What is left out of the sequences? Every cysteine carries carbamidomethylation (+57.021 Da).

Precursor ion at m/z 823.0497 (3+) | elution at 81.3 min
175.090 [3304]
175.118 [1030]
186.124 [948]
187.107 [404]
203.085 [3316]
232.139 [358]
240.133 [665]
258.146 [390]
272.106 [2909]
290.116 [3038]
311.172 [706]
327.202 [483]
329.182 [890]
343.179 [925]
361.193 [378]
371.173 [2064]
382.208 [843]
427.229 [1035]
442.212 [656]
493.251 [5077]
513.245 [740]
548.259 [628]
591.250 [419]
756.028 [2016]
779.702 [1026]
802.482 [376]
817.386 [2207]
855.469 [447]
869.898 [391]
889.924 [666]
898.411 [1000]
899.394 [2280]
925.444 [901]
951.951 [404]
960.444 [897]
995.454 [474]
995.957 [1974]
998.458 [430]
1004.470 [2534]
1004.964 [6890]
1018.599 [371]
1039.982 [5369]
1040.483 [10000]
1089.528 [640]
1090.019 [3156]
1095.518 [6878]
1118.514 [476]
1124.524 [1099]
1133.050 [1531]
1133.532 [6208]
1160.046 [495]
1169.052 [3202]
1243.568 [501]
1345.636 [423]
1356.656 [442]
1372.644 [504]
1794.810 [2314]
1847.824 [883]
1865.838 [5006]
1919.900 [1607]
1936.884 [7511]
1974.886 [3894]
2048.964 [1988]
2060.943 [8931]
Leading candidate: not identified
Measured neutral mass: 2466.127 Da

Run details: Source organism: Sordaria macrospora. The sample: strain: R19027 (wild type); genotype: wild type; genome: PRJNA391581; material: mycelium; time: 7 days; medium: BMM liquid medium; method: trypsin digestion, pH 8. The proteins underwent trypsin digestion.